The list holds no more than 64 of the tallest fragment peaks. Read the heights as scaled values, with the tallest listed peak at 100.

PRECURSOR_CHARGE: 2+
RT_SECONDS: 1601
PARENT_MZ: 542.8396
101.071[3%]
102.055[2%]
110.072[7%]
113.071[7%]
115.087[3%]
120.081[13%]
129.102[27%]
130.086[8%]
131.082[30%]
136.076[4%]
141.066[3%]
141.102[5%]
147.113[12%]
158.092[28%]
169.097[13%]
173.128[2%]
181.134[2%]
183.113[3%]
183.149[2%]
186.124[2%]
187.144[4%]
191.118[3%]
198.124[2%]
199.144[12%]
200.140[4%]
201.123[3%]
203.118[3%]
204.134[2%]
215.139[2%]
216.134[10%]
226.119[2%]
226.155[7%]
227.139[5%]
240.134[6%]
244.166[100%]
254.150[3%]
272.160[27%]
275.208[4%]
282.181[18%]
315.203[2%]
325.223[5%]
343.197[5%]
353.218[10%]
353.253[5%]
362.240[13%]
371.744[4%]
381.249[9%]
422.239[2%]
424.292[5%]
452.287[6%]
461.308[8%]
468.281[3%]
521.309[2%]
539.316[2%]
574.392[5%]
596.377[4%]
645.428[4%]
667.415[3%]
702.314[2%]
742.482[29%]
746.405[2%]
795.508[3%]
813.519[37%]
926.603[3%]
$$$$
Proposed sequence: [Carbamidomethyl]-TIAPALVSKK
Match probability: 75%
What each peak is:
* 244.166 = a2
* 813.519 = y8
* 131.082 = a1
* 742.482 = y7
* 272.160 = b2
* 129.102 = y1-18
* 282.181 = internal IAP
* 169.097 = internal AP
* 362.240 = y3
* 147.113 = y1
* 216.134 = internal SK
* 353.218 = internal IAPA
* 381.249 = internal PALV
* 461.308 = y4
* 130.086 = y1-17
* 240.134 = internal APA
* 574.392 = y5
* 141.102 = internal AP-28
* 343.197 = b3
* 275.208 = y2
* 371.744 = y7(2+)
* 596.377 = internal PALVSK
* 645.428 = y6
* 926.603 = y9
* 795.508 = y8-18
* 468.281 = internal PALVS
* 254.150 = b2-18
* 315.203 = a3
* 198.124 = internal SK-18
* 422.239 = b4-18

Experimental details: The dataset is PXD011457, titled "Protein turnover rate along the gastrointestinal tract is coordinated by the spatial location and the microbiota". The sample is from Mus musculus. Conditions of this sample: fraction: SAX fraction pH 11. The peptides come from proteins digested with trypsin. The technique used to fragment the peptides was HCD.